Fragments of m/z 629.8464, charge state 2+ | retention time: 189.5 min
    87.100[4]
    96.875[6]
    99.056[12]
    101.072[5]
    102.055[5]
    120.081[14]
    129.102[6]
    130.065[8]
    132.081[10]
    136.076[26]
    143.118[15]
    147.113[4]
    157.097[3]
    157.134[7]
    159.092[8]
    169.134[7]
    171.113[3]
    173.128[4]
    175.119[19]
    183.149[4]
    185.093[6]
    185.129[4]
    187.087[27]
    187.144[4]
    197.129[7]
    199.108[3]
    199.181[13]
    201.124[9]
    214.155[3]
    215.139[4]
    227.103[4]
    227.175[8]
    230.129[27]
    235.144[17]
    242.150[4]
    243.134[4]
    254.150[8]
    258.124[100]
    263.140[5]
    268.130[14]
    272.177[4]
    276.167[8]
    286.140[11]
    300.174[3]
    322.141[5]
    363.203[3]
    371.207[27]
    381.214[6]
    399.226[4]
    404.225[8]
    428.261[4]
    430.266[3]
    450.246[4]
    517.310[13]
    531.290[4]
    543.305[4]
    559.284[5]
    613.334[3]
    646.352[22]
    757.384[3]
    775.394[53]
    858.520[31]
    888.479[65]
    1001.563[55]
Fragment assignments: {"y1": 175.119, "y2": 276.167, "y3": 404.225, "y4": 517.310, "y5": 646.352, "y6": 775.394, "y7": 888.479, "y8": 1001.563, "b2": 258.124, "b3": 371.207, "b5": 613.334, "y6-H2O": 757.384, "a2": 230.129, "internal-LL-CO": 199.181, "internal-LQ-CO": 214.155, "internal-LE-CO": 215.139, "internal-LL": 227.175, "internal-LQ": 242.150, "internal-LE": 243.134, "immonium Q": 101.072, "immonium E": 102.055, "immonium W": 159.092}
Top candidate: AWLLEELQTR, high, 99%
Intensity explained: 58%
Specificity: one end was not made by the enzyme
Order taken from the database: A1-W2

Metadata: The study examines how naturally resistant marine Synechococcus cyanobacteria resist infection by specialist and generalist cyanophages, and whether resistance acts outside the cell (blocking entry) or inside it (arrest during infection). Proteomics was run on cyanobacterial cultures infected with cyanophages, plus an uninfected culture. enzyme=trypsin. Measured on Q Exactive (HCD).